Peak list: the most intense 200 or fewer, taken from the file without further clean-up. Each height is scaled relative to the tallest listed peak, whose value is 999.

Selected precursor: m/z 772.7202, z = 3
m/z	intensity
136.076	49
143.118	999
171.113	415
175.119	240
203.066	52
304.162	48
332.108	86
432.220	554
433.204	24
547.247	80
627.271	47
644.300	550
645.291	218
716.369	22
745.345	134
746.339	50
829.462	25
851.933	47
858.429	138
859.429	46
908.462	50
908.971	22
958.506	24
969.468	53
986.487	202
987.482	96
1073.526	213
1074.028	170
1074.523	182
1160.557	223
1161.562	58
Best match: AVSNEIVRFPTDQ(deam)LTPDQER - low; or AVSN(deam)EIVRFPTDQLTPDQER - very low
The peaks do not settle the modification site.
Fragment matches under the best match:
143.12: a(2)
171.11: b(2)
175.12: y(1)
304.16: y(2)
432.22: y(3)
547.25: y(4)
627.27: y(5)-17
644.30: y(5)
745.35: y(6)
858.43: y(7)
859.43: y(7) iso1
908.46: y(15)^2
908.97: y(15)^2 iso1
969.47: y(8)-18
1073.53: y(18)^2
1074.03: y(18)^2 iso1
1074.52: y(18)^2 iso2

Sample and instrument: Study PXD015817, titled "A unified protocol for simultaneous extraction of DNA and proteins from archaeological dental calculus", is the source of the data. The sample material stems from Homo sapiens. Recorded for this sample: material: archaeological dental calculus. Cleaved with trypsin. The experiment used Q Exactive as its mass spectrometer.